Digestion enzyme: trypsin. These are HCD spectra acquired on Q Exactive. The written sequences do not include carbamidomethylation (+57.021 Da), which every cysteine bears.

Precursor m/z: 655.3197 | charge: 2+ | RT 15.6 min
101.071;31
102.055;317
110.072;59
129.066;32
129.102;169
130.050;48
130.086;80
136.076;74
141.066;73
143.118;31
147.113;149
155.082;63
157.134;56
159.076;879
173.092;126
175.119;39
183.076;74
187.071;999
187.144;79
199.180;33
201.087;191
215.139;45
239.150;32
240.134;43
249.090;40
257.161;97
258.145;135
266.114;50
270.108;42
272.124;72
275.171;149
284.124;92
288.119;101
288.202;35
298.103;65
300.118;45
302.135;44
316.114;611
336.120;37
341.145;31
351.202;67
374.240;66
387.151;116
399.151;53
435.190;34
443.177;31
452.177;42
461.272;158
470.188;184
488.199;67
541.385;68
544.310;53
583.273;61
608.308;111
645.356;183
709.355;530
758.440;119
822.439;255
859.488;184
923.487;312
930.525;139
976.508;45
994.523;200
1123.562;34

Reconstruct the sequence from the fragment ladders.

Precursor: m/z 655.3197; charge: 2+; neutral mass: 1308.625 Da.

y ions in order from the C-terminus, measured from water plus a proton (19.018):
y1 147.113: +128.095 = K
y2 275.171: +128.058 = Q
y3 374.240: +99.069 = V
y4 461.272: +87.032 = S
y5 608.308: +147.036 = M(+15.99)
y6 709.355: +101.047 = T
y7 822.439: +113.084 = L/I
y8 923.487: +101.048 = T
y9 994.523: +71.036 = A
y10 1123.562: +129.039 = E
Spacing between the final y ion and MH+: 186.07 = a gap that fits W, or A + D, or E + G (order open)

The b ladder begins at 1.007 (a proton) and is read from the N-terminus:
b(n) 187.071: +186.064 = a gap that fits W, or A + D, or E + G (order open)
b(n) 316.114: +129.043 = E
b(n) 387.151: +71.037 = A
b(n) 488.199: +101.048 = T

Together the steps give <186.064>EATLTM(ox)SVQK, with each open stretch written as its mass. L stands for leucine or isoleucine, which have the same mass.

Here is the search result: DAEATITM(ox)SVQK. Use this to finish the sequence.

- DA: calculated 186.064, observed 186.064
Its calculated mass is 1308.623 Da, and the precursor gives 1308.625.

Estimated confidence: very high
Labelled peaks:
b2	187.071
a2	159.076
b3	316.114
y6	709.355
Imm-E	102.055
y8	923.487
y7	822.439
y9	994.523
int(AE)	201.087
b5-H2O	470.188
y8-CH4SO	859.488
y6-CH4SO	645.356
y1-H2O	129.102
y4	461.272
y1	147.113
y2	275.171
y9-CH4SO	930.525
y2-NH3	258.145
int(AT)	173.092
y7-CH4SO	758.440
b4	387.151
y5	608.308
a3	288.119
y2-H2O	257.161
int(EAT-H2O)	284.124
y1-NH3	130.086
int(TI-CO)	187.144
int(AE-H2O)	183.076
int(AEA)	272.124
b5	488.199
y3	374.240
b3-H2O	298.103
int(AT-H2O)	155.082
b6-H2O	583.273
y5-CH4SO	544.310
y9-H2O	976.508
int(TI)	215.139
int(EAT)	302.135
int(TM(ox))	249.090
int(TM(ox)S)	336.120
int(TM(ox)SV)	435.190
y10	1123.562
Imm-Q	101.071